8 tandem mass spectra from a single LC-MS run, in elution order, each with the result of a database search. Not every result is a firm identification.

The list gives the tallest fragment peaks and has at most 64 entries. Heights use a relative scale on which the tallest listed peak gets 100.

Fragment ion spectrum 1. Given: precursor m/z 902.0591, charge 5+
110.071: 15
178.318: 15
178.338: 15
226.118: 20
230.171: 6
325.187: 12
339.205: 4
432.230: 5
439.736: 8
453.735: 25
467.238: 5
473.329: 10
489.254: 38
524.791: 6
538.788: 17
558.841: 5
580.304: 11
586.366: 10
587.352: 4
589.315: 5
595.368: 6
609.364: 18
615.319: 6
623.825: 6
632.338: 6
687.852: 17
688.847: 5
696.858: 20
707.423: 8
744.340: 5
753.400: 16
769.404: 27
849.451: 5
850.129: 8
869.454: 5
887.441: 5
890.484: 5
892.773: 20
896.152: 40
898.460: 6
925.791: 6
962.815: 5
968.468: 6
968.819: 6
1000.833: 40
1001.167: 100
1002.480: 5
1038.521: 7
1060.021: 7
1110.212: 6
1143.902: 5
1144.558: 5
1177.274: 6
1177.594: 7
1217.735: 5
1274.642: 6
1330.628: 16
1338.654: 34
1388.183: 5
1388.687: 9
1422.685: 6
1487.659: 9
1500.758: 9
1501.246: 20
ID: [TMT6plex]-SDVTHHAVTSQLPQVPAGAGSRPIGEQEEEEYETK[TMT6plex]GGR isolated at M+1 - fairly confident
Order taken from the database: S1-D2, V3-T4, S10-Q11, P16-R38
Fragment ions:
110.071: 15 <imm H>
178.318: 15 <?>
178.338: 15 <?>
226.118: 20 <int. PQ>
230.171: 6 <tag ion>
325.187: 12 <int. PQV>
339.205: 4 <int. QLP>
432.230: 5 <b2>
439.736: 8 <?>
453.735: 25 <b6++>
467.238: 5 <?>
473.329: 10 <?>
489.254: 38 <b7++>
524.791: 6 <?>
538.788: 17 <b8++>
558.841: 5 <?>
580.304: 11 <b9-H2O++>
586.366: 10 <?>
587.352: 4 <?>
589.315: 5 <b9++>
595.368: 6 <?>
609.364: 18 <?>
615.319: 6 <?>
623.825: 6 <b10-H2O++>
632.338: 6 <b4>
687.852: 17 <b11-H2O++>
688.847: 5 <?>
696.858: 20 <b11++>
707.423: 8 <?>
744.340: 5 <?>
753.400: 16 <b12++>
769.404: 27 <b5>
849.451: 5 <?>
850.129: 8 <?>
869.454: 5 <?>
887.441: 5 <?>
890.484: 5 <?>
892.773: 20 <y23+++>
896.152: 40 <?>
898.460: 6 <prec-NH3^5>
925.791: 6 <y24+++>
962.815: 5 <?>
968.468: 6 <y25+++>
968.819: 6 <?>
1000.833: 40 <y26+++>
1001.167: 100 <y26+++ M+1>
1002.480: 5 <?>
1038.521: 7 <y27+++>
1060.021: 7 <?>
1110.212: 6 <y29+++>
1143.902: 5 <y30+++>
1144.558: 5 <?>
1177.274: 6 <?>
1177.594: 7 <b9>
1217.735: 5 <?>
1274.642: 6 <?>
1330.628: 16 <?>
1338.654: 34 <y23++>
1388.183: 5 <y24++>
1388.687: 9 <y24++ M+1>
1422.685: 6 <?>
1487.659: 9 <?>
1500.758: 9 <y26++>
1501.246: 20 <?>

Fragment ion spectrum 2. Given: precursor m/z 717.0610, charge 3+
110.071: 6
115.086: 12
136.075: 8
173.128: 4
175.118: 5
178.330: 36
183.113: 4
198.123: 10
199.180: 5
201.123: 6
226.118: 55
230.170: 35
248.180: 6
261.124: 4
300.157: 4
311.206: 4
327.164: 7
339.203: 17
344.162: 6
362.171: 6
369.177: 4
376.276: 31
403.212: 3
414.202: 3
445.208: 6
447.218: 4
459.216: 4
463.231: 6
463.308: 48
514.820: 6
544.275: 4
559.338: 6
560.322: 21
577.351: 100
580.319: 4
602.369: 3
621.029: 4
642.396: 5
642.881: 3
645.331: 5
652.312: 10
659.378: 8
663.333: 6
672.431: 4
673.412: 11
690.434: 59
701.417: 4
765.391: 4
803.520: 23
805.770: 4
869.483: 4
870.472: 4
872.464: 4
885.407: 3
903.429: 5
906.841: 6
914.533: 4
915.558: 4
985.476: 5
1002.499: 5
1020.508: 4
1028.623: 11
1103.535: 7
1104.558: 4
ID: LSGSNPYTTVTPQIINSK[TMT6plex] - confident
Order taken from the database: L1-S2, G3-N5, P6-V10, P12-Q13
Fragment ions:
110.071: 6 <?>
115.086: 12 <?>
136.075: 8 <imm Y>
173.128: 4 <a2>
175.118: 5 <?>
178.330: 36 <?>
183.113: 4 <b2-H2O>
198.123: 10 <int. PQ-CO>
199.180: 5 <?>
201.123: 6 <b2>
226.118: 55 <int. PQ>
230.170: 35 <tag ion>
248.180: 6 <?>
261.124: 4 <int. PY>
300.157: 4 <?>
311.206: 4 <?>
327.164: 7 <b4-H2O>
339.203: 17 <int. PQI>
344.162: 6 <int. PYT-H2O>
362.171: 6 <int. PYT>
369.177: 4 <?>
376.276: 31 <y1>
403.212: 3 <?>
414.202: 3 <?>
445.208: 6 <?>
447.218: 4 <?>
459.216: 4 <b5>
463.231: 6 <?>
463.308: 48 <y2>
514.820: 6 <y7++>
544.275: 4 <?>
559.338: 6 <y3-H2O>
560.322: 21 <y3-NH3>
577.351: 100 <y3>
580.319: 4 <?>
602.369: 3 <?>
621.029: 4 <?>
642.396: 5 <?>
642.881: 3 <?>
645.331: 5 <?>
652.312: 10 <?>
659.378: 8 <?>
663.333: 6 <int. PYTTVT>
672.431: 4 <y4-H2O>
673.412: 11 <y4-NH3>
690.434: 59 <y4>
701.417: 4 <?>
765.391: 4 <?>
803.520: 23 <y5>
805.770: 4 <?>
869.483: 4 <?>
870.472: 4 <?>
872.464: 4 <?>
885.407: 3 <?>
903.429: 5 <b9-H2O>
906.841: 6 <?>
914.533: 4 <?>
915.558: 4 <?>
985.476: 5 <?>
1002.499: 5 <b10-H2O>
1020.508: 4 <b10>
1028.623: 11 <y7>
1103.535: 7 <b11-H2O>
1104.558: 4 <?>

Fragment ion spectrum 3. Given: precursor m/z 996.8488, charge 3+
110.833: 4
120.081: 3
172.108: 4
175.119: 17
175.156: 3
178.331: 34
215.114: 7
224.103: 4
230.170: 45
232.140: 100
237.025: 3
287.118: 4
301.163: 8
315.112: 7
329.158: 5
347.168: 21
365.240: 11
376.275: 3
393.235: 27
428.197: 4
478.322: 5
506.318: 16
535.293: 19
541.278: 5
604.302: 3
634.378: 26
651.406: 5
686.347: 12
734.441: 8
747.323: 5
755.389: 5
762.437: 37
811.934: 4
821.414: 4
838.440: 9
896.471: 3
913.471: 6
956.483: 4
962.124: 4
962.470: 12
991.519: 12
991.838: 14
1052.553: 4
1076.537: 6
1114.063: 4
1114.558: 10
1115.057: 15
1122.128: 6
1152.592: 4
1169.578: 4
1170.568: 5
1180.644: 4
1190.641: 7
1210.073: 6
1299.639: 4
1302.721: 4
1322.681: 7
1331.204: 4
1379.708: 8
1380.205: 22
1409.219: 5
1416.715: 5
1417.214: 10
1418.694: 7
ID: [TMT6plex]-YLQQPGC[Carbamidomethyl]LLVGTNMDNRLPLEN[Deamidated]GR - fairly confident
Order taken from the database: P5-C7, V10-D15, N16-L18, P19-E21
Fragment ions:
110.833: 4 <?>
120.081: 3 <?>
172.108: 4 <?>
175.119: 17 <y1>
175.156: 3 <?>
178.331: 34 <?>
215.114: 7 <y2-NH3>
224.103: 4 <?>
230.170: 45 <tag ion>
232.140: 100 <y2>
237.025: 3 <?>
287.118: 4 <?>
301.163: 8 <?>
315.112: 7 <int. PGC[Carbamidomethyl]>
329.158: 5 <y3-H2O>
347.168: 21 <y3>
365.240: 11 <a1>
376.275: 3 <?>
393.235: 27 <b1>
428.197: 4 <int. PGC[Carbamidomethyl]L>
478.322: 5 <a2>
506.318: 16 <b2>
535.293: 19 <y9++>
541.278: 5 <?>
604.302: 3 <?>
634.378: 26 <b3>
651.406: 5 <?>
686.347: 12 <y6>
734.441: 8 <a4>
747.323: 5 <?>
755.389: 5 <?>
762.437: 37 <b4>
811.934: 4 <?>
821.414: 4 <?>
838.440: 9 <?>
896.471: 3 <?>
913.471: 6 <?>
956.483: 4 <?>
962.124: 4 <?>
962.470: 12 <?>
991.519: 12 <?>
991.838: 14 <?>
1052.553: 4 <y9-NH3>
1076.537: 6 <b7>
1114.063: 4 <y20++>
1114.558: 10 <?>
1115.057: 15 <?>
1122.128: 6 <?>
1152.592: 4 <?>
1169.578: 4 <y21-NH3++>
1170.568: 5 <?>
1180.644: 4 <?>
1190.641: 7 <?>
1210.073: 6 <?>
1299.639: 4 <?>
1302.721: 4 <b9>
1322.681: 7 <?>
1331.204: 4 <?>
1379.708: 8 <?>
1380.205: 22 <?>
1409.219: 5 <?>
1416.715: 5 <?>
1417.214: 10 <?>
1418.694: 7 <?>

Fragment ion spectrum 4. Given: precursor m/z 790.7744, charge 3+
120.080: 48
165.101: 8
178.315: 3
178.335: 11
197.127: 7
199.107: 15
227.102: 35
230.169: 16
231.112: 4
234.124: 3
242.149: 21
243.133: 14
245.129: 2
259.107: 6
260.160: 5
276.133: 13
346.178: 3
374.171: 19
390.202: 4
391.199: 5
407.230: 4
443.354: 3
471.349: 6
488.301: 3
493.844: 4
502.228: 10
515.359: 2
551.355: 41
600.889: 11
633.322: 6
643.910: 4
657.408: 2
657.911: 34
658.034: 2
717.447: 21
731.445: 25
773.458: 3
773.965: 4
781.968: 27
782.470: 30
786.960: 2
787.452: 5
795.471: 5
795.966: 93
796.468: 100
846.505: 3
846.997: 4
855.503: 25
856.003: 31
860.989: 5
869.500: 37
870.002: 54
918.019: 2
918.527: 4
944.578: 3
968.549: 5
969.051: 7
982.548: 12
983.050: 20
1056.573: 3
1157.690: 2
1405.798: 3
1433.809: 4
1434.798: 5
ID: [TMT6plex]-KLTGK[TMT6plex]DVNFEFPEFQL - fairly confident
Order taken from the database: K1-L2, T3-K5, Q15-L16
Fragment ions:
120.080: 48 <imm F>
165.101: 8 <?>
178.315: 3 <?>
178.335: 11 <?>
197.127: 7 <?>
199.107: 15 <?>
227.102: 35 <?>
230.169: 16 <tag ion>
231.112: 4 <?>
234.124: 3 <?>
242.149: 21 <y2-H2O>
243.133: 14 <y2-NH3>
245.129: 2 <?>
259.107: 6 <?>
260.160: 5 <y2>
276.133: 13 <?>
346.178: 3 <?>
374.171: 19 <int. EFP>
390.202: 4 <y3-NH3>
391.199: 5 <?>
407.230: 4 <y3>
443.354: 3 <a2>
471.349: 6 <b2>
488.301: 3 <?>
493.844: 4 <b5++>
502.228: 10 <int. PEFQ>
515.359: 2 <?>
551.355: 41 <b6++>
600.889: 11 <b7++>
633.322: 6 <y5>
643.910: 4 <?>
657.408: 2 <?>
657.911: 34 <b8++>
658.034: 2 <?>
717.447: 21 <?>
731.445: 25 <b9++>
773.458: 3 <?>
773.965: 4 <?>
781.968: 27 <?>
782.470: 30 <?>
786.960: 2 <b10-H2O++>
787.452: 5 <b10-NH3++>
795.471: 5 <?>
795.966: 93 <b10++>
796.468: 100 <b10++ M+1>
846.505: 3 <?>
846.997: 4 <?>
855.503: 25 <?>
856.003: 31 <?>
860.989: 5 <b11-NH3++>
869.500: 37 <b11++>
870.002: 54 <b11++ M+1>
918.019: 2 <b12++>
918.527: 4 <b12++ M+1>
944.578: 3 <?>
968.549: 5 <?>
969.051: 7 <?>
982.548: 12 <b13++>
983.050: 20 <b13++ M+1>
1056.573: 3 <?>
1157.690: 2 <?>
1405.798: 3 <?>
1433.809: 4 <?>
1434.798: 5 <?>

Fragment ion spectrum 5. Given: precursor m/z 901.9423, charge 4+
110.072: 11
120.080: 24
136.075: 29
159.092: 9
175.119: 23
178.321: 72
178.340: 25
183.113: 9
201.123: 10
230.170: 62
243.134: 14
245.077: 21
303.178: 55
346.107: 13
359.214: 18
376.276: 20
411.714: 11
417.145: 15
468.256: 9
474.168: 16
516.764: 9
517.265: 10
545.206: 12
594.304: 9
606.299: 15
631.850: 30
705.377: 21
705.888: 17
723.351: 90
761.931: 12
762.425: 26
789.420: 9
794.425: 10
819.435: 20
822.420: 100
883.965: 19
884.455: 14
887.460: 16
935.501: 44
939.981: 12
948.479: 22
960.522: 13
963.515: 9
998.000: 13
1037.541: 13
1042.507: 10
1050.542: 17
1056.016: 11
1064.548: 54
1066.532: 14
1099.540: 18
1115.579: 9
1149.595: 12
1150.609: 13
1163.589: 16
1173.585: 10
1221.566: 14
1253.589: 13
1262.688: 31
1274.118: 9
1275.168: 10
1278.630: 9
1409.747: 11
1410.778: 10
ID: [TMT6plex]-NYSEVIEVDESDVEEDIFPTTSK[TMT6plex]TDQR isolated at M+1 - confident
Order taken from the database: N1-S3, V8-D9, E10-D12, P19-D25
Fragment ions:
110.072: 11 <?>
120.080: 24 <imm F>
136.075: 29 <imm Y>
159.092: 9 <?>
175.119: 23 <y1>
178.321: 72 <?>
178.340: 25 <?>
183.113: 9 <?>
201.123: 10 <?>
230.170: 62 <tag ion>
243.134: 14 <int. IE>
245.077: 21 <int. DE>
303.178: 55 <y2>
346.107: 13 <?>
359.214: 18 <?>
376.276: 20 <?>
411.714: 11 <?>
417.145: 15 <?>
468.256: 9 <?>
474.168: 16 <?>
516.764: 9 <?>
517.265: 10 <?>
545.206: 12 <?>
594.304: 9 <b3>
606.299: 15 <?>
631.850: 30 <y9++>
705.377: 21 <y10++>
705.888: 17 <?>
723.351: 90 <b4>
761.931: 12 <y11++>
762.425: 26 <?>
789.420: 9 <?>
794.425: 10 <a5>
819.435: 20 <y12++>
822.420: 100 <b5>
883.965: 19 <y13++>
884.455: 14 <?>
887.460: 16 <?>
935.501: 44 <b6>
939.981: 12 <y14-NH3++>
948.479: 22 <y14++>
960.522: 13 <?>
963.515: 9 <?>
998.000: 13 <y15++>
1037.541: 13 <?>
1042.507: 10 <?>
1050.542: 17 <?>
1056.016: 11 <?>
1064.548: 54 <b7>
1066.532: 14 <?>
1099.540: 18 <?>
1115.579: 9 <?>
1149.595: 12 <?>
1150.609: 13 <?>
1163.589: 16 <?>
1173.585: 10 <?>
1221.566: 14 <?>
1253.589: 13 <?>
1262.688: 31 <y9>
1274.118: 9 <?>
1275.168: 10 <?>
1278.630: 9 <b9>
1409.747: 11 <y10>
1410.778: 10 <?>

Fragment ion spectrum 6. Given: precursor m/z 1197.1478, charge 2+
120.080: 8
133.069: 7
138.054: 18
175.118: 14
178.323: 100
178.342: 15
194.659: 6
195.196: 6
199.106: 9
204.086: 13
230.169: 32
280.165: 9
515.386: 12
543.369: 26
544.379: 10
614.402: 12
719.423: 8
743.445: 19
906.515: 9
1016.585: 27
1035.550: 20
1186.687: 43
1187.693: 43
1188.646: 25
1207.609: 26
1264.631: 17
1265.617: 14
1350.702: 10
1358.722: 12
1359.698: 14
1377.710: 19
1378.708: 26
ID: [TMT6plex]-IK[Lactyl]AEYEGDGIPTVFVAVAGR - leaning
Fragment ions:
120.080: 8 <imm F>
133.069: 7 <?>
138.054: 18 <?>
175.118: 14 <y1>
178.323: 100 <?>
178.342: 15 <?>
194.659: 6 <?>
195.196: 6 <?>
199.106: 9 <int. PT>
204.086: 13 <?>
230.169: 32 <tag ion>
280.165: 9 <?>
515.386: 12 <a2>
543.369: 26 <b2>
544.379: 10 <?>
614.402: 12 <b3>
719.423: 8 <y7>
743.445: 19 <b4>
906.515: 9 <b5>
1016.585: 27 <y10>
1035.550: 20 <b6>
1186.687: 43 <y12>
1187.693: 43 <y12 M+1>
1188.646: 25 <prec-NH3++>
1207.609: 26 <b8>
1264.631: 17 <b9>
1265.617: 14 <?>
1350.702: 10 <?>
1358.722: 12 <y14>
1359.698: 14 <b10-H2O>
1377.710: 19 <b10>
1378.708: 26 <b10 M+1>

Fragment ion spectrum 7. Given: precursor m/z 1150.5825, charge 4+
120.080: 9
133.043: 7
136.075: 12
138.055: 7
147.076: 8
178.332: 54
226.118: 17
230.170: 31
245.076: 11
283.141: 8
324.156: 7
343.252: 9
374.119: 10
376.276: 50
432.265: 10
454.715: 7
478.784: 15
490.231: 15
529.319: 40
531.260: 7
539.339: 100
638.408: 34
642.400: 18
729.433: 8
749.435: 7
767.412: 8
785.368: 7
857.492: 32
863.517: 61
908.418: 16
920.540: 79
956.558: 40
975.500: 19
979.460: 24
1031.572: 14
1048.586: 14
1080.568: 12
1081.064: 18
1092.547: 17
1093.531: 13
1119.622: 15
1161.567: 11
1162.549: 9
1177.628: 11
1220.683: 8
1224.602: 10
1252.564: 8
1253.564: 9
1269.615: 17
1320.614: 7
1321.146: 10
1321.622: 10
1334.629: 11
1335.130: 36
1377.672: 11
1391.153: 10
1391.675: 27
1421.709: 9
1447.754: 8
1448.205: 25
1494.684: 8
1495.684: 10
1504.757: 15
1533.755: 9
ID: no reliable match

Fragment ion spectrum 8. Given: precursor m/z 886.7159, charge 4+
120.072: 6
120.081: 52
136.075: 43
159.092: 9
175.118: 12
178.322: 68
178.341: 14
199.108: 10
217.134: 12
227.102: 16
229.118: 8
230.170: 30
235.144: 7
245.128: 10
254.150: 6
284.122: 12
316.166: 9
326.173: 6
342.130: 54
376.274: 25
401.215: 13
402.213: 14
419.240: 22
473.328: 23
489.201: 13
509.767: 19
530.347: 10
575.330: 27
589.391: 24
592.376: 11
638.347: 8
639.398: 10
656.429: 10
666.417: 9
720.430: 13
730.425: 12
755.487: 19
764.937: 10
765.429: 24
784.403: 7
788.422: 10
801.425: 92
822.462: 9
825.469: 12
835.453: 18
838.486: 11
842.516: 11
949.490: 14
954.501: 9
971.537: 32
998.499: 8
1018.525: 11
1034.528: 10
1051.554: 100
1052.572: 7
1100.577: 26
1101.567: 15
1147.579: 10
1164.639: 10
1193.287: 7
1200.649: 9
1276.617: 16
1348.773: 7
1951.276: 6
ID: QAVK[TMT6plex]VPFALFESFPEDFYVEGLPEGVPFR - fairly confident
Order taken from the database: Q1-K4, P6-L9, F10-E11, S12-V19, G21-L22, P23-E24, G25-V26, P27-F28
Fragment ions:
120.072: 6 <?>
120.081: 52 <imm F>
136.075: 43 <imm Y>
159.092: 9 <?>
175.118: 12 <y1>
178.322: 68 <?>
178.341: 14 <?>
199.108: 10 <?>
217.134: 12 <?>
227.102: 16 <?>
229.118: 8 <?>
230.170: 30 <tag ion>
235.144: 7 <?>
245.128: 10 <?>
254.150: 6 <int. GVP>
284.122: 12 <int. PEG>
316.166: 9 <int. PFA>
326.173: 6 <?>
342.130: 54 <int. PED>
376.274: 25 <?>
401.215: 13 <y7++>
402.213: 14 <y3-NH3>
419.240: 22 <y3>
473.328: 23 <?>
489.201: 13 <int. FPED>
509.767: 19 <?>
530.347: 10 <?>
575.330: 27 <y5>
589.391: 24 <?>
592.376: 11 <b9++>
638.347: 8 <?>
639.398: 10 <b4-NH3>
656.429: 10 <b4>
666.417: 9 <?>
720.430: 13 <?>
730.425: 12 <b11++>
755.487: 19 <b5>
764.937: 10 <b12-H2O++>
765.429: 24 <b12-NH3++>
784.403: 7 <y7-NH3>
788.422: 10 <?>
801.425: 92 <y7>
822.462: 9 <?>
825.469: 12 <?>
835.453: 18 <?>
838.486: 11 <?>
842.516: 11 <?>
949.490: 14 <?>
954.501: 9 <y9-NH3>
971.537: 32 <y9>
998.499: 8 <?>
1018.525: 11 <?>
1034.528: 10 <?>
1051.554: 100 <?>
1052.572: 7 <?>
1100.577: 26 <y10>
1101.567: 15 <?>
1147.579: 10 <?>
1164.639: 10 <?>
1193.287: 7 <?>
1200.649: 9 <?>
1276.617: 16 <?>
1348.773: 7 <?>
1951.276: 6 <?>

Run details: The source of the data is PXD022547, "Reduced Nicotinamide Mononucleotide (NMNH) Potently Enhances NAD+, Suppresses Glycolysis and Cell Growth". The sample analysed here came from Homo sapiens. The study tests whether reduced nicotinamide mononucleotide (NMNH) raises NAD+ and NADH more strongly than NMN and how it affects glycolysis, the TCA cycle and cell growth. Proteomics of human cultured cells treated with NMNH or control used TMT sixplex labelling, so each run holds a mix of conditions, apparently split into HPLC fractions. Sample conditions: material: cultured cells. Enzyme: trypsin. Note that the data were acquired on Orbitrap Fusion Lumos with HCD fragmentation.